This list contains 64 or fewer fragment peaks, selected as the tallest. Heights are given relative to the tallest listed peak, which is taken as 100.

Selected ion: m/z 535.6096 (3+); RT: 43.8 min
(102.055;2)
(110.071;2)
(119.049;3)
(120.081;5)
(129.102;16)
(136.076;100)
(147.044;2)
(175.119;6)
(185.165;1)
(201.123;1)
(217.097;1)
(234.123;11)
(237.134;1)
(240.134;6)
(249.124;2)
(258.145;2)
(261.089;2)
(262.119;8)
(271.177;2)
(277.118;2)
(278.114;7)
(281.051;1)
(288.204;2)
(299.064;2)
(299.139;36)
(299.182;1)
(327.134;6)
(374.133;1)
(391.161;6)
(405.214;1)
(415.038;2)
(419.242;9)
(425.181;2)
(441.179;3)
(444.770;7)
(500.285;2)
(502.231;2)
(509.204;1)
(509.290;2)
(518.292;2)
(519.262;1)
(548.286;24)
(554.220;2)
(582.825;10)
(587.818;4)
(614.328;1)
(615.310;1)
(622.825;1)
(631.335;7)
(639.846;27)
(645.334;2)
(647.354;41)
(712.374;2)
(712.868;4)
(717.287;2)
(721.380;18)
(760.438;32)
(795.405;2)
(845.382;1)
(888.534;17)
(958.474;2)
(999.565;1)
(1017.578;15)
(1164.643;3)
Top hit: YYNFEKIVEMIR
Confidence in the match: 99%
Mods: none | Elemental formula: C75H113N17O20S | Calculated mass: 1603.8069 Da | Error: +0.1 ppm | Matched intensity: 89% | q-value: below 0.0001 | Protein: alpha-L-fucosidase (Amuc_0392, B2UNB9) | Protein positions: 226-237 | Order not fixed by the main ion series: none
Peak labels: 136.08 [Y immonium], 647.35 [y5+], 299.14 [a2+], 760.44 [y6+], 639.85 [y10++], 548.29 [y4+], 721.38 [y11++], 888.53 [y7+], 1017.58 [y8+], 234.12 [internal NF-CO], 582.83 [y9++], 419.24 [y3+], 262.12 [internal NF], 631.34 [y10-NH3++], 278.11 [internal YN], 444.77 [y7++], 175.12 [y1+], 391.16 [internal NFE], 240.13 [internal EK-H2O], 327.13 [b2+], 120.08 [F immonium], 712.87 [y11-NH3++], 1164.64 [y9+], 441.18 [b3+], 509.29 [y8++], 425.18 [internal YNF], 500.29 [y8-H2O++], 258.15 [internal EK], 249.12 [internal FE-CO], 958.47 [b7+], 712.37 [y11-H2O++], 277.12 [internal FE], 717.29 [b5+], 102.06 [E immonium], 288.20 [y2+], 261.09 [internal EM], 271.18 [y2-NH3+], 554.22 [internal YNFE], 845.38 [b6+], 405.21 [internal FEK], 999.57 [y8-H2O+]

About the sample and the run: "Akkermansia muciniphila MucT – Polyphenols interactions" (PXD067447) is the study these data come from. Organism(s): Akkermansia muciniphila ATCC BAA-835. Protein cleavage by trypsin. Acquisition details: instrument Orbitrap Exploris 480, fragmentation HCD.